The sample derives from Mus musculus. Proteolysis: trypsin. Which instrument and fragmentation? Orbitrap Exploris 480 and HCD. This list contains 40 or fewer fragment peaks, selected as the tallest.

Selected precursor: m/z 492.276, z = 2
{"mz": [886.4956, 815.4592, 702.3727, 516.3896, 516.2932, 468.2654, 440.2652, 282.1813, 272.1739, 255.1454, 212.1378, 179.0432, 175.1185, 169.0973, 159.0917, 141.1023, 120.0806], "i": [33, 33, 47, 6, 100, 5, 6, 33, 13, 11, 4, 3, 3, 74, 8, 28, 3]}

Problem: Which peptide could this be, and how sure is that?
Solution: PALWPFPR (prob. 0.99)

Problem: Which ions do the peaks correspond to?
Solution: [(120.0806, "imm(F)"), (141.1023, "a2"), (159.0917, "imm(W)"), (169.0973, "b2"), (175.1185, "y1"), (255.1454, "y2-NH3"), (272.1739, "y2"), (282.1813, "b3"), (440.2652, "a4"), (468.2654, "b4"), (516.2932, "y4"), (702.3727, "y5"), (815.4592, "y6"), (886.4956, "y7")]

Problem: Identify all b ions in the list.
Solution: b2, b3 and b4.

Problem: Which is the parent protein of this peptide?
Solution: Beta-hexosaminidase subunit beta (Hexb, P20060), residues 33 to 40.

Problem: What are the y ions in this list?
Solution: y1, y2, y4, y5, y6 and y7.